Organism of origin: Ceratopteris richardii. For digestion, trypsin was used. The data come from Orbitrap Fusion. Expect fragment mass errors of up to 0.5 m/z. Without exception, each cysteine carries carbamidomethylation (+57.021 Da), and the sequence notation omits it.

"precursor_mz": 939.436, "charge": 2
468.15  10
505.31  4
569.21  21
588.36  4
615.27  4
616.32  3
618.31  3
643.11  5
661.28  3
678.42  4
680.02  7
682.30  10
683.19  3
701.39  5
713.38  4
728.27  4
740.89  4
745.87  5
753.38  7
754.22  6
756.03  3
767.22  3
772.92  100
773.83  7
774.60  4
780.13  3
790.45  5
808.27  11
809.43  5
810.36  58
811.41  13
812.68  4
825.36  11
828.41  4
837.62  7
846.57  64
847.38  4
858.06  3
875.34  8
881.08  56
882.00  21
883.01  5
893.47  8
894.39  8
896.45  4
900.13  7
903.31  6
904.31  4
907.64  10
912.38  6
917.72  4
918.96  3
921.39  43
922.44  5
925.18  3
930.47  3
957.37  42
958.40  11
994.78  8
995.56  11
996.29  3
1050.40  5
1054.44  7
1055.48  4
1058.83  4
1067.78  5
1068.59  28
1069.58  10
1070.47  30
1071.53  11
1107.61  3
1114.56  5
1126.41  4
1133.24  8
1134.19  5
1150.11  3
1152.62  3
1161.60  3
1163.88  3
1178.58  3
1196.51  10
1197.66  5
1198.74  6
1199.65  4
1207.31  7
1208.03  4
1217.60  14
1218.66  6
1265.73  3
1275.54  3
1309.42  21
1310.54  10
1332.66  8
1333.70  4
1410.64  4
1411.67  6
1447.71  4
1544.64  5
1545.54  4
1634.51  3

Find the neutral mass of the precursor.
The neutral mass is 1876.857 Da, from (m/z − 1.00728) × 2.

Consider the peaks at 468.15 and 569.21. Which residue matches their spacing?
For a gap of 101.06, the match is threonine (T), with residue mass 101.05.

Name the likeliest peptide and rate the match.
ADFPDDFLFGAITSSM(+15.99)K
Chance of being right: 0.99

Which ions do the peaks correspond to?
y4 (468.15), y5 (569.21), b6-H2O (643.11), b6 (661.28), y6 (682.30), y6 13C (683.19), y7 (753.38), y14²⁺ (772.92), b7 (808.27), b7 13C (809.43), y8 (810.36), y8 13C (811.41), y15²⁺ (846.57), b8-H2O (903.31), b8-H2O 13C (904.31), b8 (921.39), b8 13C (922.44), y9 (957.37), y9 13C (958.40), b9-H2O (1050.40), b9 (1068.59), b9 13C (1069.58), y10 (1070.47), y10 13C (1071.53), b11 (1196.51), b11 13C (1197.66), y11 (1217.60), y11 13C (1218.66), b12 (1309.42), b12 13C (1310.54), y12 (1332.66), y12 13C (1333.70), b13 (1410.64), y13 (1447.71), y14 (1544.64), y14 13C (1545.54)

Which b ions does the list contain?
b6, b7, b8, b9, b11, b12 and b13.

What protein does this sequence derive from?
Beta-glucosidase (KP509_04G111300, A0A8T2V0L3), residues 64 to 80.